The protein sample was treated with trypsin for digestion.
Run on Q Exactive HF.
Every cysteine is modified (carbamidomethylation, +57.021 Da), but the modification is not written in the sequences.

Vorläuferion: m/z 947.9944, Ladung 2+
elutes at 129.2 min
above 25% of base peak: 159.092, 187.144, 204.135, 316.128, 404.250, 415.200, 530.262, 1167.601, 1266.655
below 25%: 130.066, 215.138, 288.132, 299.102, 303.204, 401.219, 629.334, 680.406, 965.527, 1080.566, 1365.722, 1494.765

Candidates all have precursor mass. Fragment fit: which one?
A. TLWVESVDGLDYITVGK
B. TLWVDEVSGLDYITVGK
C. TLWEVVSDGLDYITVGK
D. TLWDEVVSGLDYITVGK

Answer: C, TLWEVVSDGLDYITVGK. b and y ions that find a matching peak: 11 for A, 8 for B, 14 for C and 8 for D.

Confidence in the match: near certain
What each peak is: {"immonium W": 159.092, "y11": 1167.601, "int. WE": 316.128, "y2": 204.135, "y4": 404.250, "b4": 530.262, "y12": 1266.655, "a2": 187.144, "int. WEV": 415.200, "y13": 1365.722, "y9": 965.527, "y14": 1494.765, "y6": 680.406, "b2": 215.138, "y10": 1080.566, "b3": 401.219, "y3": 303.204, "b5": 629.334}